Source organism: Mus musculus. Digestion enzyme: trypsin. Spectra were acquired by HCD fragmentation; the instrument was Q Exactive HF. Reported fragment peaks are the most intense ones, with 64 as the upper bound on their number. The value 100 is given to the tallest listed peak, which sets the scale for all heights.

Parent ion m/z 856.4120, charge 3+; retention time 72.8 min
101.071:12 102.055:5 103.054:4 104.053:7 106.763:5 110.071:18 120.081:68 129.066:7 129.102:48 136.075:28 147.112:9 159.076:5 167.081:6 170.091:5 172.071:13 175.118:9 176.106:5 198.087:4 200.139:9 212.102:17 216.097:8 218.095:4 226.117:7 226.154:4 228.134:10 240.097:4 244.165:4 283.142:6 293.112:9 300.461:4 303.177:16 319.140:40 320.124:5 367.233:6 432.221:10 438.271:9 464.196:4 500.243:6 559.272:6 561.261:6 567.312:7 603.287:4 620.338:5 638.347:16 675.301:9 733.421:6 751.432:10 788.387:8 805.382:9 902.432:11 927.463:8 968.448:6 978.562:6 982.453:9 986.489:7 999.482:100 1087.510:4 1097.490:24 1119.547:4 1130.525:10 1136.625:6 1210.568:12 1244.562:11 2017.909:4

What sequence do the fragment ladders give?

A precursor at m/z 856.4120 with charge 3+ means a neutral mass of 2566.214 Da.

Take water plus a proton (19.018) as the start and read the y series from the C-terminus:
y1 175.118: +156.100 = R
y2 303.177: +128.059 = Q
y3 432.221: +129.044 = E
y4 561.261: +129.040 = E
y5 675.301: +114.040 = N
y6 788.387: +113.086 = L/I
y7 902.432: +114.045 = N
y8 999.482: +97.050 = P
y9 1130.525: +131.043 = M
y10 1244.562: +114.037 = N
From the final y ion to the whole peptide (MH+): 1322.66 = an open gap

With a proton (1.007) as the starting point, the b ladder from the N-terminus reads:
b ion 500.243: +499.236 = an open gap
b ion 805.382: +305.139 = an open gap
b ion 968.448: +163.066 = Y
b ion 1097.490: +129.042 = E
b ion 1210.568: +113.078 = L/I

The complement of y 1244.562 lies 113.10 from b 1210.568: L/I

Partial sequence: <gap 499.236><gap 305.139>YELLNMPNLNEEQR. Read L as L or I.

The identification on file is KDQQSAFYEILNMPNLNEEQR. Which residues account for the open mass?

499.236 = KDQQ (calculated 499.239)
305.139 = SAF (calculated 305.138)
Peptide mass: 2566.212 Da (calculated).

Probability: 99%
Ion assignments: 999.482 is y8, 120.081 is imm F, 136.075 is imm Y, 1097.490 is b9, 212.102 is internal PN, 303.177 is y2, 101.071 is imm Q, 1210.568 is b10, 902.432 is y7, 1244.562 is y10, 432.221 is y3, 228.134 is internal LN, 1130.525 is y9, 675.301 is y5, 200.139 is internal LN-28, 293.112 is internal YE, 982.453 is y8-17, 805.382 is b7, 175.118 is y1, 788.387 is y6, 216.097 is internal QS, 226.117 is b2-18, 104.053 is imm M, 968.448 is b8, 561.261 is y4, 500.243 is b4, 159.076 is internal SA, 102.055 is imm E, 198.087 is internal QS-18